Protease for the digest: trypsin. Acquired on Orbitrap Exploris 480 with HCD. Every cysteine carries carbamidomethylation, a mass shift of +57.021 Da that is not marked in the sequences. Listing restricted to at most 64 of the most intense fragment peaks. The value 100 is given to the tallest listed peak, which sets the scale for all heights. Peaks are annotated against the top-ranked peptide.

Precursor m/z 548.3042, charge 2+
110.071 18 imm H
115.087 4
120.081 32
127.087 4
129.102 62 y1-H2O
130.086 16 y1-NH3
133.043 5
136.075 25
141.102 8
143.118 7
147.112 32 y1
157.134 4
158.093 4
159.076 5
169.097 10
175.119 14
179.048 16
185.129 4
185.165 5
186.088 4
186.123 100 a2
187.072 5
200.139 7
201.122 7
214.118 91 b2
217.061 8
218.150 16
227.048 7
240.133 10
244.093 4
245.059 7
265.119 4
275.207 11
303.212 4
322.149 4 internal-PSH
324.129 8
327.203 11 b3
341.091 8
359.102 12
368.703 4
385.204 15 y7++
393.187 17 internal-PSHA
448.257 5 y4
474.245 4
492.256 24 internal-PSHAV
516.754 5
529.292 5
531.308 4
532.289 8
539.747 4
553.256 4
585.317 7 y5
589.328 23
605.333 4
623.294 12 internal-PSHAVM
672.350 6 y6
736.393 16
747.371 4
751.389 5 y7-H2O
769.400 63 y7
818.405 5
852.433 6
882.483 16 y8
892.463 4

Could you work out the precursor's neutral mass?
(m/z − 1.00728) × 2 = 1094.594 Da.

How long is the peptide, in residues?
Number of residues: 10.

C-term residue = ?
It is lysine (K).

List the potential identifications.
NVIPSHAVMK
Confidence: secure

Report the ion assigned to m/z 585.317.
Assignment for m/z 585.317: y5, i.e. the last 5 residues (HAVMK), charge 1+.